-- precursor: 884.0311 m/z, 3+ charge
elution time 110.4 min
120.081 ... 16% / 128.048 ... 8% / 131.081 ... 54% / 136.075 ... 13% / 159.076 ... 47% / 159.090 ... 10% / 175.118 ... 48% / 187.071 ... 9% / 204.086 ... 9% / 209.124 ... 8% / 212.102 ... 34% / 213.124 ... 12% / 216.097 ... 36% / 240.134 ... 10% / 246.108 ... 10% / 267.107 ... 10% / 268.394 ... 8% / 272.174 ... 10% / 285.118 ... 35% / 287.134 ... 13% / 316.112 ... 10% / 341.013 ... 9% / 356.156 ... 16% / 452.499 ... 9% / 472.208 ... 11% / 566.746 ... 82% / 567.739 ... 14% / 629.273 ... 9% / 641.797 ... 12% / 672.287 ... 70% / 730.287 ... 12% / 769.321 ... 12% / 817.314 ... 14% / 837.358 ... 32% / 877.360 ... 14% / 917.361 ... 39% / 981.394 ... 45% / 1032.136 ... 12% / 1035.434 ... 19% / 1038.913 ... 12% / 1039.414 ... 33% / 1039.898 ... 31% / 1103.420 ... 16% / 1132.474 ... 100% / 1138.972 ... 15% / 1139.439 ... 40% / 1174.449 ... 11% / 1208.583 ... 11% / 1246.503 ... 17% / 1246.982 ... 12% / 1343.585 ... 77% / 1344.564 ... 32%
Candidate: SASGAAEDGAC(+57.02)GC(+57.02)LPNPGTFEEC(+57.02)HR
Conf.: 0.99
Mods: carbamidomethylation on C11, carbamidomethylation on C13 and carbamidomethylation on C23 | Elemental formula: C105H160N34O41S3 | Calculated monoisotopic mass: 2649.0642 Da | Precursor mass error: +2.7 ppm | Source protein: Mitochondrial import receptor subunit TOM40 homolog (TOMM40, O96008) | Protein positions: 64-88 | Order not shown by the fragments: S1-A2, G4-A5, G9-A10, G12-L14, G18-T19, C23-H24
Marked peaks: Imm-F (120.081), a2 (131.081), b2 (159.076), y1 (175.118), internal PN (212.102), internal ASG (216.097), b3 (246.108), b4-H2O (285.118), internal ASGA (287.134), internal AED (316.112), b5-H2O (356.156), y3 (472.208), y9++ (566.746), y11++ (672.287), y5 (730.287), y14++ (837.358), y6 (877.360), y15++ (917.361), y17++ (981.394), y8 (1035.434), y18++ (1038.913), y19++ (1103.420), y9 (1132.474), y20++ (1138.972), y10 (1246.503), y11 (1343.585)

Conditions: Sample from Homo sapiens. Sample conditions: material: colorectal tissue, microdissected cells (FFPE); clinical group: cancer. Fragmentation by HCD.